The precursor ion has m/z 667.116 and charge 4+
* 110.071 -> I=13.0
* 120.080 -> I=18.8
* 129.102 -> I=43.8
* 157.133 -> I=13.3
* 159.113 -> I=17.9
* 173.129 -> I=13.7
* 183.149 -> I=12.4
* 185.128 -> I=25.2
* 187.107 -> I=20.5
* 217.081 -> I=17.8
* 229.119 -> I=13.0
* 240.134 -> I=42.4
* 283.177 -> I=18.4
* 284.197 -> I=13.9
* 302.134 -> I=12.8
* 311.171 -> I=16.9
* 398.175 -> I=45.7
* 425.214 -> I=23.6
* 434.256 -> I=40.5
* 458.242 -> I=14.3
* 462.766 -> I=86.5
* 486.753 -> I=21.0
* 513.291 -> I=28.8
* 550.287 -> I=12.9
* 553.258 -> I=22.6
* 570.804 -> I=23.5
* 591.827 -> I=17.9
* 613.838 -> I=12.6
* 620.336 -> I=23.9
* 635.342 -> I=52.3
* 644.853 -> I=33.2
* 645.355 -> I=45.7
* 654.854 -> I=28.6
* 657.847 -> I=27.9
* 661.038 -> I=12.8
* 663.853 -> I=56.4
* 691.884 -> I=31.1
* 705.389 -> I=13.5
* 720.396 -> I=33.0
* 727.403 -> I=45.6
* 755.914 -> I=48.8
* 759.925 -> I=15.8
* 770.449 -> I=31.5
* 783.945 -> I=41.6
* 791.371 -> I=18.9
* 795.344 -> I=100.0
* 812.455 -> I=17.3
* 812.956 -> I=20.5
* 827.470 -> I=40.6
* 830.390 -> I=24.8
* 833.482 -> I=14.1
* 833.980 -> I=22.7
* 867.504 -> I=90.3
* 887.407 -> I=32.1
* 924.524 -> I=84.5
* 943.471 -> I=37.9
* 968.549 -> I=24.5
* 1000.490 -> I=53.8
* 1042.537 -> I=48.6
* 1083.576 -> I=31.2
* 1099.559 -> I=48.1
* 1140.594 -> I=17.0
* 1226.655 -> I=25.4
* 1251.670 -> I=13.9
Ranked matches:
#1 IKTEDGE[Carbamidomethyl]GIVIALSVDTPPAAVREK (0.20)
#2 IKTED[Carbamidomethyl]GEGIVIALSVDTPPAAVREK (0.20)
#3 IKTE[Carbamidomethyl]DGEGIVIALSVDTPPAAVREK (0.20)
#4 IK[Carbamidomethyl]TEDGEGIVIALSVDTPPAAVREK (0.05)
Labelled peaks for the first candidate: y1-H2O 129.102; internal PAA 240.134; internal VIA 284.197; internal SVD 302.134; y8^2+ 434.256; b10^2+ 550.287; y11^2+ 591.827; y12^2+ 635.342; y13^2+ 691.884; y14^2+ 727.403; y7 770.449; y15^2+ 783.945; b7 830.390; y16^2+ 833.482; y16^2+ isotope 833.980; y8 867.504; b8 887.407; y9 968.549; b9 1000.490; y10 1083.576; b10 1099.559; y12-H2O 1251.670

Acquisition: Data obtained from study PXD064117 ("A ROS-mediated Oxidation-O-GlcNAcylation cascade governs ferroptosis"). Sample organism: Homo sapiens. The sample: material: immunoprecipitated FOXK2 protein; extract: FOXK2 immunoprecipitation, S-Trap digest. Enzyme used for proteolysis: trypsin. Instrument used: Orbitrap Fusion Lumos. Fragmentation used: HCD.